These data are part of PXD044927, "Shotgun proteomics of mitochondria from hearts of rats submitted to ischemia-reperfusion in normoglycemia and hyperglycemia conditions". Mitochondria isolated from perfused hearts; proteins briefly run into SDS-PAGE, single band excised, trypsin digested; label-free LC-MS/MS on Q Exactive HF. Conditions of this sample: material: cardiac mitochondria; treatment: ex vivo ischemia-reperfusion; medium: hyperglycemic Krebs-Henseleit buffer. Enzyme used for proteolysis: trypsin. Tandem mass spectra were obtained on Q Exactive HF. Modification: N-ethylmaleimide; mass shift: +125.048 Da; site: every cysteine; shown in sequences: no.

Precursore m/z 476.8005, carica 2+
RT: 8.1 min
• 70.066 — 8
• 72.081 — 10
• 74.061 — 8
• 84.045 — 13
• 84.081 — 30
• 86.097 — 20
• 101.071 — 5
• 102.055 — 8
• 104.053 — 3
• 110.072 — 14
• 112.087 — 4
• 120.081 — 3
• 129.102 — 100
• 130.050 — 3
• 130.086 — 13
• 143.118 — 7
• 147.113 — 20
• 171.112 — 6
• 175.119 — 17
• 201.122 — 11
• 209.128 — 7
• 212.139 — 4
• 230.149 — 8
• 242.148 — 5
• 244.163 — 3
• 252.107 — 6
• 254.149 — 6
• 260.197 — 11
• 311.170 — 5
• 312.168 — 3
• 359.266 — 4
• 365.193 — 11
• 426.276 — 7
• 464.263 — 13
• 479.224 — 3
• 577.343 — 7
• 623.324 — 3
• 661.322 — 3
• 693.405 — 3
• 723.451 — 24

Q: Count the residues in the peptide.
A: Residues: 9.

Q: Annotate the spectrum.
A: immonium V = 72.08, a1 = 74.06, immonium K-17 = 84.08, immonium L/I = 86.10, immonium H = 110.07, y1-18 = 129.10, y1-17 = 130.09, y1 = 147.11, b2-18 = 212.14, b2 = 230.15, internal GGH = 252.11, y2 = 260.20, y3 = 359.27, internal GGHL = 365.19, y8^2 = 426.28, b7 = 693.41, y7 = 723.45

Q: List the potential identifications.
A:
* TKGGHLVLK, 99%

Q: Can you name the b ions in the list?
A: b2 and b7.

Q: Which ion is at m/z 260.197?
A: m/z 260.197 corresponds to y2, i.e. the last 2 residues (LK), charge 1+.

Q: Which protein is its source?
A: Transmembrane protein 143 (Tmem143, D3ZSD8), residues 241 to 249.